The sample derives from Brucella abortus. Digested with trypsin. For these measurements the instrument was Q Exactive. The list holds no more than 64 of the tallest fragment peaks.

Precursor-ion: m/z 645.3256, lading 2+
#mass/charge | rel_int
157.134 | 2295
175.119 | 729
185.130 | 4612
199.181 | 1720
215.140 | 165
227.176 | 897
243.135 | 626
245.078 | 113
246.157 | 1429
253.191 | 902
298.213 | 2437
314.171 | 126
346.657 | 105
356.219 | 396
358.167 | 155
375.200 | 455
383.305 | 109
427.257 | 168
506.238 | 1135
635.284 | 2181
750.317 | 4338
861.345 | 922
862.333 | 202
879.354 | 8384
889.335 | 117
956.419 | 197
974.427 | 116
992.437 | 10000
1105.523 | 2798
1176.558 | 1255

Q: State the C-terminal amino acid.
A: R (arginine).

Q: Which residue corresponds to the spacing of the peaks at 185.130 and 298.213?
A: The residue mass of leucine or isoleucine (L/I) is 113.084, which matches the gap of 113.083.

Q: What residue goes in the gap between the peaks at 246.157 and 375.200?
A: The gap is 129.043, which matches glutamate (E), residue mass 129.043.

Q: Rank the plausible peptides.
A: LAILEDEMEAR
Match confidence: confident
Other possibilities: none

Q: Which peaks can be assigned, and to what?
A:
m/z 175.119: y1
m/z 246.157: y2
m/z 375.200: y3
m/z 506.238: y4
m/z 635.284: y5
m/z 750.317: y6
m/z 879.354: y7
m/z 992.437: y8
m/z 1105.523: y9
m/z 1176.558: y10
m/z 185.130: b2
m/z 298.213: b3
m/z 861.345: y7-H2O
m/z 862.333: y7-NH3
m/z 974.427: y8-H2O
m/z 157.134: a2
m/z 199.181: int. IL-CO
m/z 215.140: int. LE-CO
m/z 227.176: int. IL
m/z 243.135: int. LE
m/z 245.078: int. ED
m/z 356.219: int. ILE
m/z 427.257: int. AILE

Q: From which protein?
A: DegT/DnrJ/EryC1/StrS family protein (BruAb1_1588, Q57BS1), residues 249 to 259.

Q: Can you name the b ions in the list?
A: b2 and b3.

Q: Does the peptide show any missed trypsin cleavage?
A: Missed sites: 0.